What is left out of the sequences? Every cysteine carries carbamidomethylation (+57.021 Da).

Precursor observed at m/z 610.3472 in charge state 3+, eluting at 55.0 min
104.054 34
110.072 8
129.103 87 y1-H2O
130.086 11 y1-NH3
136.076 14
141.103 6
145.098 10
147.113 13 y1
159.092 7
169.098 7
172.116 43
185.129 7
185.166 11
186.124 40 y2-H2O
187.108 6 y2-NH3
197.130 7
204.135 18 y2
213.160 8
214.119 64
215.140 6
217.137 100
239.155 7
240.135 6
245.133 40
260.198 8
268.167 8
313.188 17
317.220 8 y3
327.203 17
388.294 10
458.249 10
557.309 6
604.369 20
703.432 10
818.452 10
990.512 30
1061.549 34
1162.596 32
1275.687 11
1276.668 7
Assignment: KLADELKGELCGVVLGK
P(correct): 60%
Runners-up: anything else, 40%
Neutral mass: 1828.020 Da
Looks chimeric with: MLVNVLTAGDDVSEKLK, charge 3, m/z 611.33; its peaks: 245.133: b2 | 260.198: y2 | 388.294: y3 | 557.309: b5 | 604.369: y5 | 703.432: y6 | 990.512: y9 | 1061.549: y10 | 1162.596: y11 | 1275.687: y12

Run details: The sample: material: cell pellet. The proteins had been digested by trypsin. MS instrument: Q Exactive.